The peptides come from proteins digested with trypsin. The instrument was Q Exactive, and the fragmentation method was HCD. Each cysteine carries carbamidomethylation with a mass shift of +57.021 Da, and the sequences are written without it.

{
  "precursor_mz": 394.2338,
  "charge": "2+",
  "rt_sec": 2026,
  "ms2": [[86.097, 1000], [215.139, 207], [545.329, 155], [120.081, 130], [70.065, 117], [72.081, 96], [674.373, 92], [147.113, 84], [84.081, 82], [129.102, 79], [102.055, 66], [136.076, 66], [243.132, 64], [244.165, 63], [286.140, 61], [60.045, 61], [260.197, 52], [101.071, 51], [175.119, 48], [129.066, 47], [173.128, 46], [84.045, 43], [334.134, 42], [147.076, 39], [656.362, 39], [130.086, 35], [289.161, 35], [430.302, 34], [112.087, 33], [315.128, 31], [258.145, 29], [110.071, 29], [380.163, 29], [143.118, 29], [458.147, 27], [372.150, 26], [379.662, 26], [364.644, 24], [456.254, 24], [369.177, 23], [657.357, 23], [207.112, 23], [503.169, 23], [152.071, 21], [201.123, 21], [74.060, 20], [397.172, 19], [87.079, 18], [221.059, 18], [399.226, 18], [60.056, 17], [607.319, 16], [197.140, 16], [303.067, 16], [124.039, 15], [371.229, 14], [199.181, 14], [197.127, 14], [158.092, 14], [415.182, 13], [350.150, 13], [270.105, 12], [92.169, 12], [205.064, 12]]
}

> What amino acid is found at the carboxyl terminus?
That is lysine (K).

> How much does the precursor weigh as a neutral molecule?
M = (m/z − 1.00728) × 2 = 786.453 Da.

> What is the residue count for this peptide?
It contains 7 residues.

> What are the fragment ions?
147.11 = y1, 260.20 = y2, 430.30 = y4, 545.33 = y5, 674.37 = y6, 243.13 = b2, 129.10 = y1-H2O, 130.09 = y1-NH3, 656.36 = y6-H2O, 215.14 = a2, 286.14 = DLG internal, 399.23 = DLGL internal, 415.18 = EDLG internal, 84.05 = immonium E-H2O, 84.08 = immonium K-NH3, 86.10 = immonium L/I, 102.06 = immonium E

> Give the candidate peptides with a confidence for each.
* LEDLGLK (confidence 95%)

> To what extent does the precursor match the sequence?
Calculated m/z 394.2316 implies an error of +5.5 ppm.

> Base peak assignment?
The peak at m/z 86.097 is immonium L/I: the immonium ion of leucine or isoleucine.